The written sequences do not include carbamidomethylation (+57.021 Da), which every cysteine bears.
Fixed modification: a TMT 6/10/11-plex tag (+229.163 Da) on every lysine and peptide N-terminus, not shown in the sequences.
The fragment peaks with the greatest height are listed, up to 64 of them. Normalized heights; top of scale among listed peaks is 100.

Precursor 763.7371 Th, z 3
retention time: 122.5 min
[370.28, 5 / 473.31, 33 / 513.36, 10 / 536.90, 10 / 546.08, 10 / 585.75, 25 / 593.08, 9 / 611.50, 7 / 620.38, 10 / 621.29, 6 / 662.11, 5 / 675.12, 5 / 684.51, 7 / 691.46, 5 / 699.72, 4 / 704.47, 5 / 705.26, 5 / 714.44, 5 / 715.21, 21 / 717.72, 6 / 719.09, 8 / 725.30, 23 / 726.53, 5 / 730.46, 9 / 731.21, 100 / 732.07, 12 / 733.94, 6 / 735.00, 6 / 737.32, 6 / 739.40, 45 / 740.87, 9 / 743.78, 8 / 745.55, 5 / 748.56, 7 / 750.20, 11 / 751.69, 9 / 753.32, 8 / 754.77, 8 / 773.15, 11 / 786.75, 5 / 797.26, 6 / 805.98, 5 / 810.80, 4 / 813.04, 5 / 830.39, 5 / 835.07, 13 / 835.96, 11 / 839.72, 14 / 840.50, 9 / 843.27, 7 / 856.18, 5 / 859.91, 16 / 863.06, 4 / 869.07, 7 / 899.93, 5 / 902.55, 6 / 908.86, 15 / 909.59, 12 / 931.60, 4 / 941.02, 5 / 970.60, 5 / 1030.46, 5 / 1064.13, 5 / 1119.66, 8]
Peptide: S(+79.97)VDKSDEELQFPK
Estimated probability: 95%
Mods: phosphorylation on S1; Monoisotopic mass: 2288.1910 Da; Mass error: -0.7 ppm; Organism: Mus musculus; Order taken from the database: S1-D6, P12-K13
Annotation:
473.31 → y2
620.38 → y3
748.56 → y4
1119.66 → y7
585.75 → b6++
715.21 → b8++
730.46 → y4-H2O
513.36 → b3-H3PO4
536.90 → b6-H3PO4++
786.75 → b10-H3PO4++
859.91 → b11-H3PO4++
908.86 → b11++ or b12-H3PO4++
731.21 → parent-H3PO4+++

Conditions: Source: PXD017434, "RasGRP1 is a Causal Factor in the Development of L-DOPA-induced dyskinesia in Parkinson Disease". Organism of origin: Mus musculus. The study asks how striatal RasGRP1 contributes to L-DOPA-induced dyskinesia in a 6-hydroxydopamine lesioned mouse model of Parkinson disease. Striatum from wild type and RasGRP1 knockout mice treated with L-DOPA was analysed by TMT-labelled phosphoproteomics, with both genotypes multiplexed in each plex. Conditions of this sample: material: striatum; treatment: L-DOPA; extract: phosphopeptide enrichment (Fe-NTA). Protein digestion was performed with trypsin. Mass spectrometer Orbitrap Fusion, fragmentation CID. The fragment scans are low resolution (about ±0.5 m/z).